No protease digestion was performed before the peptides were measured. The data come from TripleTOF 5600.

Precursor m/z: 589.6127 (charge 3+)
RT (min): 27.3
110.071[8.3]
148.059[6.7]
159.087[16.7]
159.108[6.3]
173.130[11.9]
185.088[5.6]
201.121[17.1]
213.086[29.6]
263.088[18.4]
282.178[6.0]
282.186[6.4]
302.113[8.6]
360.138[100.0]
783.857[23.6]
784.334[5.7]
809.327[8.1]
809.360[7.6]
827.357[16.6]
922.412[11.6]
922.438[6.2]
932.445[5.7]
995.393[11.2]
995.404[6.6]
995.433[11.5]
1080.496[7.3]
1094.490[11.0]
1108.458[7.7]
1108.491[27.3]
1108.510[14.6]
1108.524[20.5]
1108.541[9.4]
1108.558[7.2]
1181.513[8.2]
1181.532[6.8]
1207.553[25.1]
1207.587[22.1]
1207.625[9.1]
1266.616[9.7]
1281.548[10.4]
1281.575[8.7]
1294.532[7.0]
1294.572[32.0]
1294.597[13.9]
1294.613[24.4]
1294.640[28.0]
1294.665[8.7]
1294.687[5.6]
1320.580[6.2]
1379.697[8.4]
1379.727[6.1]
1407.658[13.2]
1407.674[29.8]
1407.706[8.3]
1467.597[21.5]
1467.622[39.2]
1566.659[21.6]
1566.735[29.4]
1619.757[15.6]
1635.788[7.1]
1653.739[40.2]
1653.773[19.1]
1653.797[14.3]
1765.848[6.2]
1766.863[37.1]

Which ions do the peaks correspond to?
148.06 y1+ +E; 263.09 y2+ +D; 360.14 y3+ +P; 932.45 y8+; 1281.55 y11+ +DYA; 1467.62 y12+ +W; 1566.74 y13+ +V; 783.86 y13++; 1653.74 y14+ +S; 827.36 y14++; 201.12 b2+ +LS; 1294.60 b11+; 1407.67 b12+ +I; 1619.76 b14+ +PD; 282.18 b3-H2O+; 173.13 a2+; 1266.62 a11+; 1379.70 a12+; 110.07 immonium H

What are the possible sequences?
LSVWDYAHQHGIPDE
ID confidence: confident
Next best: none close

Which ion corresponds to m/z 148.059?
The ion observed at m/z 148.059 is y1+. It represents the last residue (E), charge 1+.

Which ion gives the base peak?
Peak at m/z 360.138, assigned y3+: the last 3 residues (PDE), charge 1+.

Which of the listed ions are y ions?
y1, y2, y3, y8, y11, y12, y13 and y14.